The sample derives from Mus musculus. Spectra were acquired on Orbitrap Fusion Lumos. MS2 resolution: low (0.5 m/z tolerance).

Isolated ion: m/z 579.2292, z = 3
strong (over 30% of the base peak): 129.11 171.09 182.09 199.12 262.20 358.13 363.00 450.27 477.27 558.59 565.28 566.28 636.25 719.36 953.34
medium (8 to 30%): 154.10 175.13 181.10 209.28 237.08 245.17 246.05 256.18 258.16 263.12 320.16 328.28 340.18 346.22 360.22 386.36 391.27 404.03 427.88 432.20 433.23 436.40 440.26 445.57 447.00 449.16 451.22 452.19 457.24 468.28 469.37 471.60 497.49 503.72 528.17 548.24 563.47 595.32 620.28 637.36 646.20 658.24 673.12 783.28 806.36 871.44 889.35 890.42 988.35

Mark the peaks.
175.13 [y1] | 262.20 [y2] | 182.09 [y3²⁺] | 450.27 [y4] | 565.28 [y5] | 636.25 [y6] | 783.28 [y7] | 558.59 [y10²⁺] | 320.16 [b3] | 620.28 [b5] | 719.36 [b6] | 360.22 [b6²⁺] | 806.36 [b7] | 953.34 [b8] | 477.27 [b8²⁺] | 346.22 [y3-NH3] | 432.20 [y4-H2O] | 548.24 [y5-NH3] | 468.28 [b8-H2O²⁺] | 245.17 [y2-NH3 or b2-H2O] | 451.22 [y4 isotope] | 566.28 [y5 isotope] | 637.36 [y6 isotope]

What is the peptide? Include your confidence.
DM[Oxidation]GYHVSM[Oxidation]M[Oxidation]ADSTSR, probability 0.99

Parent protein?
V-type proton ATPase catalytic subunit A (Atp6v1a, P50516), residues 339 to 353.